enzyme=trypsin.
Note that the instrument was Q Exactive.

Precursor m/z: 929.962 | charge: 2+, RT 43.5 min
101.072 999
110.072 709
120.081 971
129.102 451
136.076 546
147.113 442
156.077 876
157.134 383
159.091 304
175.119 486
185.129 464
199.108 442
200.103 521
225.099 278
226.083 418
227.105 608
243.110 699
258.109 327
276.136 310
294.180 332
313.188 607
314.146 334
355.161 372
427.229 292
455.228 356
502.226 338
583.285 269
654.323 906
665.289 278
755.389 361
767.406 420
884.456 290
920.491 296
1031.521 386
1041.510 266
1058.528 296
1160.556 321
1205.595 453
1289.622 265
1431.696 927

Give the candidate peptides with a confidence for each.
1) IAKDPEFQYIAQDIAH (prob. 0.90)

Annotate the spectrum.
imm. Q	101.07
imm. F	120.08
y12	1431.70
y6	654.32
y1	156.08
imm. H	110.07
internal-PE	227.11
internal-IAQ	313.19
imm. Y	136.08
internal-AQ	200.10
b2	185.13
y10	1205.60
internal-PE-CO	199.11
y7	767.41
a2	157.13
y4	455.23
internal-FQ	276.14
y9	1058.53
internal-PEFQY	665.29
y5	583.29
y9-NH3	1041.51

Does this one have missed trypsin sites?
1 (after K3).